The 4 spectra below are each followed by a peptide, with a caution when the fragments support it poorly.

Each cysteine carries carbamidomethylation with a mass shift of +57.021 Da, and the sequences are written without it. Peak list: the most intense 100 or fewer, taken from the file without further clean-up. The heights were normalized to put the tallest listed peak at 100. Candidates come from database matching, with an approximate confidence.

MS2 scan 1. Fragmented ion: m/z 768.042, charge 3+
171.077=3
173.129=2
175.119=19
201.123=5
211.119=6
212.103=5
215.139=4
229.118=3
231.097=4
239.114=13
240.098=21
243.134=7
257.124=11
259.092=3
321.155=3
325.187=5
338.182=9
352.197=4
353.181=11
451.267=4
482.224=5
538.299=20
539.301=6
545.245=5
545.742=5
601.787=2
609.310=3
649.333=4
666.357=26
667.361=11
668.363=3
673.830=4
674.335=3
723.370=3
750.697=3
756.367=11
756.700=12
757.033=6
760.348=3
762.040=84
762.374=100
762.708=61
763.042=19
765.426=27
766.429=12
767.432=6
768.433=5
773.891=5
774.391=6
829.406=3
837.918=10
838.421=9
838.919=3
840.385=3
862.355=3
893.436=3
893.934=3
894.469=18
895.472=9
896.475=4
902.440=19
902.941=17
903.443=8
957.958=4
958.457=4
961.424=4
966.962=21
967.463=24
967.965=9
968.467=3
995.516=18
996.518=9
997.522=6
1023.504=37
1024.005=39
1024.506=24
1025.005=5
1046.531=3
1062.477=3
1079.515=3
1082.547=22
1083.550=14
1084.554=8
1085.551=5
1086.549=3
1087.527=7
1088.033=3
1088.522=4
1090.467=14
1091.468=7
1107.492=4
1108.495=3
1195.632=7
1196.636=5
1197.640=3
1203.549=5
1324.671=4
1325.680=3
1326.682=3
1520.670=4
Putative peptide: QQLEEQTVELSTEVQSLYR, carrying a sodium ion in place of a proton (+21.982 Da) at an undetermined site (confidence 0.90)
Organism: Homo sapiens
Assigned peaks: internal-TV-CO = 173.13 | y1 = 175.12 | internal-TV = 201.12 | internal-LE-CO = 215.14 | internal-EV = 229.12 | internal-TE = 231.10 | b2-H2O = 239.11 | b2-NH3 = 240.10 | internal-LE = 243.13 | b2 = 257.12 | internal-EE = 259.09 | y2-NH3 = 321.16 | y2 = 338.18 | b3-H2O = 352.20 | b3-NH3 = 353.18 | y3 = 451.27 | b4-NH3 = 482.22 | y4 = 538.30 | y4 isotope = 539.30 | y5-NH3 = 649.33 | y5 = 666.36 | y5 isotope = 667.36 | y5 2nd isotope = 668.36 | y11 2+ = 673.83 | y11 2+ isotope = 674.34 | y12 2+ = 723.37 | precursor-H2O 3+ = 762.04 | precursor-H2O 3+ isotope = 762.37 | precursor-H2O 3+ 2nd isotope = 762.71 | precursor-H2O 3+ 3rd isotope = 763.04 | y6 = 765.43 | y6 isotope = 766.43 | y6 2nd isotope = 767.43 | y6 3rd isotope = 768.43 | y13 2+ = 773.89 | y13 2+ isotope = 774.39 | y14-NH3 2+ = 829.41 | y14 2+ = 837.92 | y14 2+ isotope = 838.42 | y14 2+ 2nd isotope = 838.92 | y15-H2O 2+ = 893.44 | y15-H2O 2+ isotope = 893.93 | y7 = 894.47 | y7 isotope = 895.47 | y7 2nd isotope = 896.48 | y15 2+ = 902.44 | y15 2+ isotope = 902.94 | y15 2+ 2nd isotope = 903.44 | y16-H2O 2+ = 957.96 | y16-H2O 2+ isotope = 958.46 | y16 2+ = 966.96 | y16 2+ isotope = 967.46 | y16 2+ 2nd isotope = 967.97 | y16 2+ 3rd isotope = 968.47 | y8 = 995.52 | y8 isotope = 996.52 | y8 2nd isotope = 997.52 | y17 2+ = 1023.50 | y17 2+ isotope = 1024.01 | y17 2+ 2nd isotope = 1024.51 | y17 2+ 3rd isotope = 1025.01 | y9 = 1082.55 | y9 isotope = 1083.55 | y9 2nd isotope = 1084.55 | y9 3rd isotope = 1085.55 | y18 2+ = 1087.53 | y18 2+ isotope = 1088.03 | b9-NH3 = 1090.47 | b9-NH3 isotope = 1091.47 | b9 = 1107.49 | b9 isotope = 1108.50 | y10 = 1195.63 | y10 isotope = 1196.64 | y10 2nd isotope = 1197.64 | b10-NH3 = 1203.55 | b13-NH3 = 1520.67

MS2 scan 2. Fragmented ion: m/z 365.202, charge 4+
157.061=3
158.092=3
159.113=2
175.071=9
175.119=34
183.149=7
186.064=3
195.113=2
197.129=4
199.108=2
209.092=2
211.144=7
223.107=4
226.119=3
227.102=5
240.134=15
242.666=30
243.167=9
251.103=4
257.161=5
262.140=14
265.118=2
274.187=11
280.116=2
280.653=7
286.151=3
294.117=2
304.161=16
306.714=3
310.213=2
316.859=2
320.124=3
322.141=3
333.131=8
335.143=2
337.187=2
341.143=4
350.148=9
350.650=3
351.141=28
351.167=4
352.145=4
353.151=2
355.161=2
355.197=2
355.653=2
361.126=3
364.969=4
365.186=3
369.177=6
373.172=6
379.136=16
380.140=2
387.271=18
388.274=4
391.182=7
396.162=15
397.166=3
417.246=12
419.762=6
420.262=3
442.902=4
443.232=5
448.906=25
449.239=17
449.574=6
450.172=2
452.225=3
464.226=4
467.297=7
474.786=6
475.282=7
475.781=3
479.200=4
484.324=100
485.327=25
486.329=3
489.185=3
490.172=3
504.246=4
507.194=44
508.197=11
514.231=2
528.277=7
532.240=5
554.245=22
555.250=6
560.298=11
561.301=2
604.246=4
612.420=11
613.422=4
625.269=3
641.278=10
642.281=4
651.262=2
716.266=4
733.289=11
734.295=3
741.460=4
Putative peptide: LGN[-17.0265]SHQPEKPLVR (confidence 0.50) or LGNSHQ[-17.0265]PEKPLVR (confidence 0.25)
The site of the modification is ambiguous.
Assigned peaks for the first candidate: y1-NH3 = 158.09 | y1 = 175.12 | internal-PL-CO = 183.15 | internal-PE-CO = 199.11 | internal-PE-H2O = 209.09 | internal-PL = 211.14 | internal-QP = 226.12 | internal-PE = 227.10 | a3 = 240.13 | y4 2+ = 242.67 | y4 2+ isotope = 243.17 | b3-NH3 = 251.10 | y2-NH3 = 257.16 | y2 = 274.19 | y5 2+ = 306.71 | internal-PLV = 310.21 | internal-PEK-H2O = 337.19 | b4 = 355.16 | internal-PEK = 355.20 | internal-GN[-17.0265]SH = 379.14 | internal-GN[-17.0265]SH isotope = 380.14 | y3 = 387.27 | y3 isotope = 388.27 | y7 2+ = 419.76 | y7 2+ isotope = 420.26 | y12 3+ = 448.91 | y12 3+ isotope = 449.24 | y12 3+ 2nd isotope = 449.57 | internal-N[-17.0265]SHQ = 450.17 | y4-NH3 = 467.30 | y8-H2O 2+ = 474.79 | y4 = 484.32 | y4 isotope = 485.33 | y4 2nd isotope = 486.33 | y5 = 612.42 | y5 isotope = 613.42 | y6 = 741.46

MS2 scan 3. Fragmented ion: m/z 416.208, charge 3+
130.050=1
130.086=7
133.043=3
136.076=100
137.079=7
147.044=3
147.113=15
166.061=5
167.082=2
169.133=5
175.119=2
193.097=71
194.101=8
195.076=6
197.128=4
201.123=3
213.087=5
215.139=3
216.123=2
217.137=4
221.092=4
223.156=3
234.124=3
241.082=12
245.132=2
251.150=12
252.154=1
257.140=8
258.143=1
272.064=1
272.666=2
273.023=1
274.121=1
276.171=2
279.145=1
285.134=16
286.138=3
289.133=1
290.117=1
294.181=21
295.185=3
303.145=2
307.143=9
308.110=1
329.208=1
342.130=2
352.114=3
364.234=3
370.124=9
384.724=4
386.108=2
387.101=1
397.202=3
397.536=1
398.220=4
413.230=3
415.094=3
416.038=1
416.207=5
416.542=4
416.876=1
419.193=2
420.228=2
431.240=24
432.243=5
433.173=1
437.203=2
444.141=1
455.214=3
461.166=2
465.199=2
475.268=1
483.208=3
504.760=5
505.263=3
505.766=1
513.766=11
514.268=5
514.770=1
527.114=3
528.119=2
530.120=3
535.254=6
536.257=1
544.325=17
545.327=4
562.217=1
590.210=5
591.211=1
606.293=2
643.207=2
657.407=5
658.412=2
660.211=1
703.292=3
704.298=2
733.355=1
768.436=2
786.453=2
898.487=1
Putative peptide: GYEE[-18.0106]EIIHFK (confidence 0.40) or GYE[-18.0106]EEIIHFK (confidence 0.40) or GYEEE[-18.0106]IIHFK (confidence 0.10)
The site of the modification is ambiguous.
Organism: Homo sapiens
Assigned peaks for the first candidate: y1-NH3 = 130.09 | immonium Y = 136.08 | immonium Y isotope = 137.08 | y1 = 147.11 | a2 = 193.10 | a2 isotope = 194.10 | internal-EE[-18.0106]-CO = 213.09 | y3 2+ = 216.12 | b2 = 221.09 | internal-IH-CO = 223.16 | internal-EE[-18.0106] = 241.08 | internal-IH = 251.15 | internal-IH isotope = 252.15 | internal-HF-CO = 257.14 | internal-HF-CO isotope = 258.14 | y4 2+ = 272.67 | y2-H2O = 276.17 | internal-HF = 285.13 | internal-HF isotope = 286.14 | y2 = 294.18 | y2 isotope = 295.19 | y5 2+ = 329.21 | internal-EE[-18.0106]E-H2O = 352.11 | internal-IIH = 364.23 | internal-EE[-18.0106]E = 370.12 | y6-H2O 2+ = 384.72 | y9 3+ = 397.20 | y9 3+ isotope = 397.54 | internal-IHF = 398.22 | y3-H2O = 413.23 | precursor 3+ = 416.21 | precursor 3+ isotope = 416.54 | precursor 3+ 2nd isotope = 416.88 | y3 = 431.24 | y3 isotope = 432.24 | a4 = 433.17 | b4 = 461.17 | internal-EE[-18.0106]EI = 483.21 | y8-H2O 2+ = 504.76 | y8-H2O 2+ isotope = 505.26 | y8-H2O 2+ 2nd isotope = 505.77 | y8 2+ = 513.77 | y8 2+ isotope = 514.27 | y8 2+ 2nd isotope = 514.77 | y4 = 544.33 | y4 isotope = 545.33 | a5 = 562.22 | b5 = 590.21 | b5 isotope = 591.21 | y5 = 657.41 | y5 isotope = 658.41 | b6 = 703.29 | b6 isotope = 704.30 | y6-H2O = 768.44 | y6 = 786.45

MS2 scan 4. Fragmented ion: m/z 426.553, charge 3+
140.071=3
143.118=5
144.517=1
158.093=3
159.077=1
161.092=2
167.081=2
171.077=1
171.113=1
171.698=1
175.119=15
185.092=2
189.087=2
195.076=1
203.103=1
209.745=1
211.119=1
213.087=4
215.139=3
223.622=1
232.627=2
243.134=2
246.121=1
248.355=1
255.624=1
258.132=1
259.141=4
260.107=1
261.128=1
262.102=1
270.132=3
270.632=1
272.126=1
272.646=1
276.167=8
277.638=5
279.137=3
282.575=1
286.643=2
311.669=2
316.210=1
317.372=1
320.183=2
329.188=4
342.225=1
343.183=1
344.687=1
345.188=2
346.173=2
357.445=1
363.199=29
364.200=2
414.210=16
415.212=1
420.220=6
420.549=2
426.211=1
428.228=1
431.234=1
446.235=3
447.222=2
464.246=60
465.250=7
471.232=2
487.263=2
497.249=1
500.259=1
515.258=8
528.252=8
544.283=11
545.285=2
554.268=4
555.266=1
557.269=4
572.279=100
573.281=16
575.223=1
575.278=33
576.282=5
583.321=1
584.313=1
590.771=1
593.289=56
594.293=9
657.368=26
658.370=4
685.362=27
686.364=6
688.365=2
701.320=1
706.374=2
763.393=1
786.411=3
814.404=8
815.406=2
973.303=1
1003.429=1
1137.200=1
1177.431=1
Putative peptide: none found

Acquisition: The biological source of the sample is Homo sapiens. Crosslinking mass spectrometry of purified recombinant human MRE11-RAD50-NBS1 (MRN) complex bound to DNA in the presence of ATM, to support cryo-EM structural models of DNA end sensing. One crosslinked gel sample was injected twice with two stepped collision energy settings. Enzyme used for proteolysis: trypsin. Recorded on Orbitrap Exploris 480. Fragments with a clear isotope pattern were recalculated as singly charged ions.